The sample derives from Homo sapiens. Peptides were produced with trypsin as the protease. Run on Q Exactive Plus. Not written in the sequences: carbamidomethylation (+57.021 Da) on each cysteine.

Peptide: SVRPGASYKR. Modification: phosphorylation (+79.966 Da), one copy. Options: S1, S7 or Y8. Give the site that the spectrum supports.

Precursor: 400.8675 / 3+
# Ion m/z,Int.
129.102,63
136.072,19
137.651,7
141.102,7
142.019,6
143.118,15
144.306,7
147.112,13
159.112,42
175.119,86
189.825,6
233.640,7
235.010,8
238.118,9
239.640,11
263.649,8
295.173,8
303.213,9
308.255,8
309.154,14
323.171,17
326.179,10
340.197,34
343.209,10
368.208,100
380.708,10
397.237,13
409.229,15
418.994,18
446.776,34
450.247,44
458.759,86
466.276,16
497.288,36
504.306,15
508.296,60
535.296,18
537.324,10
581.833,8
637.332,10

Judged by y3++ at 233.640 and y3 at 466.276, the fit is to S7 and not to Y8. Ion evidence (b3 at 343.209 and b5 at 497.288) fits S7, not S1. The site is S7, that is, SVRPGAS[+79.9663]YKR.

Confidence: almost certain, 99%
Peak labels: 175.119 y1, 303.213 y2, 466.276 y3, 233.640 y3++, 343.209 b3, 497.288 b5, 535.296 y4-H3PO4, 380.708 y7-H3PO4++, 458.759 y8-H3PO4++, 508.296 y9-H3PO4++, 326.179 b3-NH3, 637.332 b7-H3PO4, 159.112 a2, 368.208 p-H3PO4+++